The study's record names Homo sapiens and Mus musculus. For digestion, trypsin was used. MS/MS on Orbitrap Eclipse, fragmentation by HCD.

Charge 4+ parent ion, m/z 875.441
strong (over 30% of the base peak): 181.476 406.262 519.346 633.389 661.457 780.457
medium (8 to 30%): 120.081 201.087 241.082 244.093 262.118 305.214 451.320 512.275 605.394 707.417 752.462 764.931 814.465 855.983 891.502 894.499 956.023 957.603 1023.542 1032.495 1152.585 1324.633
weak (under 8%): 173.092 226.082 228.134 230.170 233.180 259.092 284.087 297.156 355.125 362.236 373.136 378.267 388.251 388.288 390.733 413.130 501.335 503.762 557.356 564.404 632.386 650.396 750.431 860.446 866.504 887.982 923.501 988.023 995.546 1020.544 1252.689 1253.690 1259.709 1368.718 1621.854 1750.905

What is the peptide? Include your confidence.
[TMTpro]-TLNFNEEGDAEEAM[Oxidation]VDNWRPAQPLK[TMTpro], very strong

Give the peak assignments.
immonium F = 120.081 | internal AE-CO = 173.092 | internal AE = 201.087 | internal NE-H2O = 226.082 | internal LN = 228.134 | internal EE-H2O = 241.082 | internal NE = 244.093 | internal EE = 259.092 | internal NF = 262.118 | internal PAQ = 297.156 | cleaved tag = 305.214 | internal NEE-H2O = 355.125 | internal NEE = 373.136 | a1 = 378.267 | b1 = 406.262 | y1 = 451.320 | b2-H2O = 501.335 | b2 = 519.346 | y7^2+ = 557.356 | y2 = 564.404 | a3 = 605.394 | b3 = 633.389 | y8^2+ = 650.396 | y3 = 661.457 | y9^2+ = 707.417 | a4 = 752.462 | y10^2+ = 764.931 | b4 = 780.457 | y11^2+ = 814.465 | y12-CH4SO^2+ = 855.983 | a5 = 866.504 | y12^2+ = 887.982 | y13-CH4SO^2+ = 891.502 | b5 = 894.499 | y13^2+ = 923.501 | y14-CH4SO^2+ = 956.023 | y6 = 957.603 | y14^2+ = 988.023 | a6 = 995.546 | b6 = 1023.542 | b7 = 1152.585 | b9 = 1324.633

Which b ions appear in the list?
b1, b2, b3, b4, b5, b6, b7 and b9.

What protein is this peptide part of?
Carbonic anhydrase 2 (Ca2, P00920, Mus musculus), residues 227 to 251.

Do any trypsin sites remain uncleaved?
Zero missed sites.